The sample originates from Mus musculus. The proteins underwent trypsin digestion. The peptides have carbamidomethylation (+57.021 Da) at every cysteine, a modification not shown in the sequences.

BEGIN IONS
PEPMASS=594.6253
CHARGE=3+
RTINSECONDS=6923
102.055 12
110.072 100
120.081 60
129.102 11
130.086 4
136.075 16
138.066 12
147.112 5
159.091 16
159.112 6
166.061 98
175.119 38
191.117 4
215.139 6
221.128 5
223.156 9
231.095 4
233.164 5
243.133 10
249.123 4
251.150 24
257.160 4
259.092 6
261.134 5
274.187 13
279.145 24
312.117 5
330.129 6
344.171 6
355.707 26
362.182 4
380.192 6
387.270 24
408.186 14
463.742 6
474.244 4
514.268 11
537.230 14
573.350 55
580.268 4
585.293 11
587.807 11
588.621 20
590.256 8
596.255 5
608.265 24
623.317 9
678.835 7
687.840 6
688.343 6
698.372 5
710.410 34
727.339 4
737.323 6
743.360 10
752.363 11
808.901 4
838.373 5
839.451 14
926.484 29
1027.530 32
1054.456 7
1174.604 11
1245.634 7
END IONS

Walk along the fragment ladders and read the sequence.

The precursor has m/z 594.6253 and charge 3+, which gives a neutral mass of 1780.854 Da.

Reading the y ions from the C-terminus, with water plus a proton (19.018) as the start:
y1 175.119: +156.101 = R
y2 274.187: +99.068 = V
y3 387.270: +113.083 = L/I
y4 573.350: +186.080 = W
y5 710.410: +137.060 = H
y6 839.451: +129.041 = E
y7 926.484: +87.033 = S
y8 1027.530: +101.046 = T
y9 1174.604: +147.074 = F
y10 1245.634: +71.030 = A
MH+ minus the last y ion: 536.23 = a stretch that the mass alone does not identify

For the b series, read from the N-terminus and start from a proton (1.007):
b1 166.061: +165.054 = H with the terminal +27.99
b2 279.145: +113.084 = L/I
b3 408.186: +129.041 = E
b4 537.230: +129.044 = E
b5 608.265: +71.035 = A

Record: peptide (+27.99)-HLEEAFTSEHWLVR, matched; mass 1780.853 Da, calculated. The mass differences alone cannot distinguish L from I.

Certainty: high
Peak annotations:
E immonium: 102.055
H immonium: 110.072
F immonium: 120.081
a1: 138.066
W immonium: 159.091
b1: 166.061
y1: 175.119
int(LE-CO): 215.139
int(FT-CO): 221.128
int(LE): 243.133
int(FT): 249.123
a2: 251.150
y2-NH3: 257.160
int(EE): 259.092
b2-H2O: 261.134
y2: 274.187
b2: 279.145
int(EEA-H2O): 312.117
int(EEA): 330.129
y5^2: 355.707
a3: 380.192
y3: 387.270
b3: 408.186
y7^2: 463.742
y8^2: 514.268
b4: 537.230
y4: 573.350
a5: 580.268
y9^2: 587.807
precursor-H2O^3: 588.621
b5-H2O: 590.256
b10-H2O^2: 596.255
b5: 608.265
y10^2: 623.317
y11-H2O^2: 678.835
y11^2: 687.840
y11^2 M+1: 688.343
y5: 710.410
b6-H2O: 737.323
y12-H2O^2: 743.360
y12^2: 752.363
y13^2: 808.901
b7-H2O: 838.373
y6: 839.451
y7: 926.484
y8: 1027.530
b9-H2O: 1054.456
y9: 1174.604
y10: 1245.634